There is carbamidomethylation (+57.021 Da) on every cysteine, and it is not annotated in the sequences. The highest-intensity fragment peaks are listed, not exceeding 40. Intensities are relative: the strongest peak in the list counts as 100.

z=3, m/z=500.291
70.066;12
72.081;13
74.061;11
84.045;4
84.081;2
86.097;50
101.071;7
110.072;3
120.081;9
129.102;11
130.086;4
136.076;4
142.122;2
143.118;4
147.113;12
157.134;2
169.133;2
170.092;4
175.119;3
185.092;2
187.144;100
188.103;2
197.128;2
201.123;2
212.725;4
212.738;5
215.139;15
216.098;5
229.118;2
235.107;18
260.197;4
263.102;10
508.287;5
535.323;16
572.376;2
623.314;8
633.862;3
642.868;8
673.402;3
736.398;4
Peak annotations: 147.113 -> y1 | 74.061 -> y1^2 | 260.197 -> y2 | 187.144 -> y3^2 | 673.402 -> y5 | 535.323 -> y9^2 | 642.868 -> y12^2 | 215.139 -> b2 | 129.102 -> y1-H2O | 130.086 -> y1-NH3 | 633.862 -> y12-H2O^2 | 197.128 -> b2-H2O | 185.092 -> int. PS | 216.098 -> int. GGT | 70.066 -> Imm-P | 72.081 -> Imm-V | 84.081 -> Imm-K-NH3 | 86.097 -> Imm-L/I | 110.072 -> Imm-H | 136.076 -> Imm-Y
Assignment: TIGGTPSVIHYLIK
Conf.: 0.80
Alternatives: another sequence or form (confidence 0.20)
Measured neutral mass: 1497.851 Da

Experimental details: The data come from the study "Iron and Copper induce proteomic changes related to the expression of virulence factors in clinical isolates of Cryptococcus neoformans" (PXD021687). organism=Cryptococcus neoformans VNI. Recorded for this sample: strain: clinical isolate 2807 (VNI); material: cytoplasmic protein extract of yeast cells; medium: minimal medium. Proteolysis: trypsin. Instrument = Q Exactive HF.